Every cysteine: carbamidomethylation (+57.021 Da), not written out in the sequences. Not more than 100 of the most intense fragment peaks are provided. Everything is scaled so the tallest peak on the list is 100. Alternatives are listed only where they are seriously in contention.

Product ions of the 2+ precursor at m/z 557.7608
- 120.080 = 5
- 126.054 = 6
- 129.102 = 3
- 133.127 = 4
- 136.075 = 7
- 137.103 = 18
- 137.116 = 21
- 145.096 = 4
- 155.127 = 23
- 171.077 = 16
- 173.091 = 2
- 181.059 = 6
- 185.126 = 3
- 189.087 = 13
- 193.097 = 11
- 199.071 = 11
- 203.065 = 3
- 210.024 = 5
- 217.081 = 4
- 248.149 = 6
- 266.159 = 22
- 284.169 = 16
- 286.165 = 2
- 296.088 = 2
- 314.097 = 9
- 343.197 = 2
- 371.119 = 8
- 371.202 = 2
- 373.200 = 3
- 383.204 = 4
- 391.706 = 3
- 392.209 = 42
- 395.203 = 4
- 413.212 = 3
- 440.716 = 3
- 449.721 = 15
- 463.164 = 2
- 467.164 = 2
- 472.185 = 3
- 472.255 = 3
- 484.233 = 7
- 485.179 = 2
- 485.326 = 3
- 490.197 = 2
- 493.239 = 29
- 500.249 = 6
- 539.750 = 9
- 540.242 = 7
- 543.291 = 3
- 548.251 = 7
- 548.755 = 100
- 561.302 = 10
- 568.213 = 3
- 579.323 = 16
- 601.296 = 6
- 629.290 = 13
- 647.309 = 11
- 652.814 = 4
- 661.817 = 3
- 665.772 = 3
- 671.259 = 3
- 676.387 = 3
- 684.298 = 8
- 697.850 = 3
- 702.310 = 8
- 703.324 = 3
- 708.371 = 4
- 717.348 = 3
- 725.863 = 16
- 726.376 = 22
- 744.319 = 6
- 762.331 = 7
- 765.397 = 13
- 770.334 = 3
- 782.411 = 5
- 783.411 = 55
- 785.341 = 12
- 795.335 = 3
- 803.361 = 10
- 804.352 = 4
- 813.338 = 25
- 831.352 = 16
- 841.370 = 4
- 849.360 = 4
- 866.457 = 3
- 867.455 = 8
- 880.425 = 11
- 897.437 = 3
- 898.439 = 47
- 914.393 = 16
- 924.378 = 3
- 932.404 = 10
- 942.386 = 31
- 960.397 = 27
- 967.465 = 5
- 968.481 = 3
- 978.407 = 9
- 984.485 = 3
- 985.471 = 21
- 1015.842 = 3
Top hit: ESDGFR(+10)EEK(+8) [0.99]
Modifications: a heavy SILAC label on R6 and a heavy SILAC label on K9 | Molecular formula: C33[13C]12H69N7[15N]6O19 | Share of listed intensity explained: 65% | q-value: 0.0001 | Protein: Bcl-2-associated transcription factor 1 (BCLAF1, Q9NYF8) | Species: Homo sapiens | Observed mass: 1113.507 Da
Peak identities: imm. F (120.08), y1-H2O (137.12), y1 (155.13), a2 (189.09), b2-H2O (199.07), SD internal (203.07), b2 (217.08), y2-H2O (266.16), y2 (284.17), b3-H2O (314.10), b4-H2O (371.12), y6-H2O++ (383.20), y6++ (392.21), y3-H2O (395.20), y3 (413.21), y7-H2O++ (440.72), y7++ (449.72), b8-NH3++ (472.19), y8-H2O++ (484.23), y8++ (493.24), GFR(+10)E internal (500.25), precursor-H2O++ (548.76), y4 (579.32), b6-H2O (684.30), b6 (702.31), y6-H2O (765.40), y6 (783.41), a7 (803.36), b7-H2O (813.34), b7 (831.35), y7-H2O (880.43), y7 (898.44), a8 (932.40), b8-H2O (942.39), b8 (960.40), y8-H2O (967.47), y8 (985.47)

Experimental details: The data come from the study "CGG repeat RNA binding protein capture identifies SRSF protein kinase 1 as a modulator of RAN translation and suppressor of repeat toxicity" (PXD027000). Species of origin: Homo sapiens. Sample conditions: strain: HEK293T; material: cells; extract: FLAG pull-down of PP7-tagged RNA. Proteolysis was carried out with trypsin. Tandem mass spectra were obtained on Orbitrap Fusion by means of HCD fragmentation.